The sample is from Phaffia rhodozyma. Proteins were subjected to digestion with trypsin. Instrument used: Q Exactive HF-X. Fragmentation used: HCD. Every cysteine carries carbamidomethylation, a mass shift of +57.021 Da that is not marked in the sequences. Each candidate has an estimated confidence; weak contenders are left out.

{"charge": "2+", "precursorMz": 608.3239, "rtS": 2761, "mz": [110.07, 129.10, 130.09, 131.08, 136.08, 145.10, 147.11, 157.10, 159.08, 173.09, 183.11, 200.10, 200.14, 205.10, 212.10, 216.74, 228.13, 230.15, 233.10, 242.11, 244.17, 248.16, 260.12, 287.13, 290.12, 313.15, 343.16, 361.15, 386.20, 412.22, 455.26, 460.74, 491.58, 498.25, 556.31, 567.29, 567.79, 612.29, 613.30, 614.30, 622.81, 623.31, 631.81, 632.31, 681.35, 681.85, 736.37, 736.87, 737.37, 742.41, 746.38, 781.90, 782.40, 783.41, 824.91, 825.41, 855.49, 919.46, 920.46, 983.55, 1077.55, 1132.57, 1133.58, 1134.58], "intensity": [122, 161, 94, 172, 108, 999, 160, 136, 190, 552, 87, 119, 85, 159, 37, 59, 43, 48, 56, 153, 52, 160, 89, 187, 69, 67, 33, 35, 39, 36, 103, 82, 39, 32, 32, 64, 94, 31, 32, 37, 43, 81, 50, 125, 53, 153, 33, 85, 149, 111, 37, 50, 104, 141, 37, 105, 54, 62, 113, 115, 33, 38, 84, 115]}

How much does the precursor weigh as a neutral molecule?
1214.633 Da [(m/z − 1.00728) × 2].

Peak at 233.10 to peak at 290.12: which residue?
Observed 57.02, residue mass 57.02, matched to glycine (G).

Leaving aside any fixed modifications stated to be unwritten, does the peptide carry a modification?
No.

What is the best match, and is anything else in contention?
{"TMGALSVTPNPK": "firm, 99%"}

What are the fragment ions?
| m/z | ion |
|---|---|
| 129.10 | y1-H2O+ |
| 130.09 | y1-NH3+ |
| 147.11 | y1+ |
| 205.10 | a2+ |
| 233.10 | b2+ |
| 244.17 | y2+ |
| 290.12 | b3+ |
| 361.15 | b4+ |
| 455.26 | y4+ |
| 556.31 | y5+ |
| 742.41 | y7+ |
| 855.49 | y8+ |
| 983.55 | y10+ |
Looks chimeric with: TASAQVEGGVHGLNSYTK, charge 3, m/z 606.97; its peaks: b2+ 173.09, y2+ 248.16, b3+ 260.12, y4+ 498.25, y5+ 612.29, y7+ 782.40, y8+ 919.46, y11+ 1132.57